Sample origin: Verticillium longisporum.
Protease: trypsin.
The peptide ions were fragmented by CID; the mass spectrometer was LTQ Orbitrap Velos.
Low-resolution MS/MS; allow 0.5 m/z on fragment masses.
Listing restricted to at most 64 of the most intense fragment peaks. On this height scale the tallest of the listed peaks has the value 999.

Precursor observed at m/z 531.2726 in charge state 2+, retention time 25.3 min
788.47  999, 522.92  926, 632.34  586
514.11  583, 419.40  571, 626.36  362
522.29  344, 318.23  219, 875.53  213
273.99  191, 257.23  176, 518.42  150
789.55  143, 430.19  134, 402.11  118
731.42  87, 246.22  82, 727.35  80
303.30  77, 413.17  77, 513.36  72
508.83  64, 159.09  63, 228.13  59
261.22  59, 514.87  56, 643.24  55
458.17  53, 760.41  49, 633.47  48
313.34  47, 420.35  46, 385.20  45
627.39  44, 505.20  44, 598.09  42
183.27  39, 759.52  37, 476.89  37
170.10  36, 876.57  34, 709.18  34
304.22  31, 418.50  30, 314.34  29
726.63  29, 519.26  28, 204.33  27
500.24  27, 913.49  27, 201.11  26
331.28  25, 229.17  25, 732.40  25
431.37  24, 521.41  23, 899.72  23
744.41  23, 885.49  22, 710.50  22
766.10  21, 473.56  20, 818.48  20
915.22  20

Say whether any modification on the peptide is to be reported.
No, none.

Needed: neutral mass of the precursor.
1060.531 Da, which is the difference m/z − 1.00728 multiplied by 2.

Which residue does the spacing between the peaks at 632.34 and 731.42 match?
The step is 99.08; valine (V) has residue mass 99.07 and matches it.

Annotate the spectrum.
261.22 y3 +GGK; 318.23 y4 +G; 419.40 y5 +T; 518.42 y6 +V; 632.34 y7 +N; 731.42 y8 +V; 788.47 y9 +G; 875.53 y10 +S; 273.99 b2 +WS; 331.28 b3 +G; 430.19 b4 +V; 744.41 b7 +NVT; 500.24 y6-H2O; 626.36 b6-NH3; 727.35 b7-NH3; 246.22 a2; 402.11 a4 or y5-NH3; 522.29 p-H2O++; 420.35 y5 isotope; 431.37 b4 isotope; 519.26 y6 isotope; 627.39 b6-NH3 isotope; 633.47 y7 isotope; 732.40 y8 isotope; 789.55 y9 isotope; 876.57 y10 isotope

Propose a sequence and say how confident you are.
WSGVNVTGGGK (prob. 0.99)